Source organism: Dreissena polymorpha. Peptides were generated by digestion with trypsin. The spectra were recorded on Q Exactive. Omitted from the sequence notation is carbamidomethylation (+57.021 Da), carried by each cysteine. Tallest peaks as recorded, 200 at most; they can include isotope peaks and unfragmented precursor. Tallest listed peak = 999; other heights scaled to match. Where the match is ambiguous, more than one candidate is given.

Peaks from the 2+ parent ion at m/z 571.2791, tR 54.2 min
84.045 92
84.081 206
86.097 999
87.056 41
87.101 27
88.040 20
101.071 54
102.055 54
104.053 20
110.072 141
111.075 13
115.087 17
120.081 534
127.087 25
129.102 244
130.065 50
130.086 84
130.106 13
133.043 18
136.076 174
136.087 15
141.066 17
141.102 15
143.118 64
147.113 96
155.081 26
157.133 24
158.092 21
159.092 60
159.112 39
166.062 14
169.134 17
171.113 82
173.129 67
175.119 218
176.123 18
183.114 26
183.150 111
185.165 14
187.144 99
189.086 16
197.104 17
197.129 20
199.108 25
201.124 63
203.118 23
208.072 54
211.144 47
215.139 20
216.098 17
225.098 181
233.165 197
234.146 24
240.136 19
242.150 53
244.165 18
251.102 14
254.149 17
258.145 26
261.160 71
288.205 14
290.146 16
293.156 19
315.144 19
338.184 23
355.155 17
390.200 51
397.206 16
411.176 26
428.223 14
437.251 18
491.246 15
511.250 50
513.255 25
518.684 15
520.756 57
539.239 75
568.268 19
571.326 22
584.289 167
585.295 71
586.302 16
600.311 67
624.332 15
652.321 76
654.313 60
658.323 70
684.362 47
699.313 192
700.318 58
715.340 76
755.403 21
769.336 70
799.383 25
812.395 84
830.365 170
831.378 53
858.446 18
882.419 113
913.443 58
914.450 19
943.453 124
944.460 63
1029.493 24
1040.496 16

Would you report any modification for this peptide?
No, none.

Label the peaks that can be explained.
y1 (175.119), y2 (338.184), y3 (437.251), y4 (600.311), y5 (715.340), y6 (830.365), y7 (943.453), y8 (1040.496), y8++ (520.756), b2 (199.108), y1-NH3 (158.092), a2 (171.113), L/I immonium (86.097), D immonium (88.040), Y immonium (136.076), L/I immonium iso1 (87.101), y1 iso1 (176.123), y7 iso1 (944.460)

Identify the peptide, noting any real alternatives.
TPLDDYVYR
How sure: very high, 99%

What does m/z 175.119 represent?
The peak at m/z 175.119 is y1: the last residue (R), charge 1+.

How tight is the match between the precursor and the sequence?
Calculated m/z 571.2798 implies an error of -1.3 ppm.

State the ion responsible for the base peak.
m/z 86.097 = L/I immonium; the immonium ion of leucine or isoleucine.

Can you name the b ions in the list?
b2.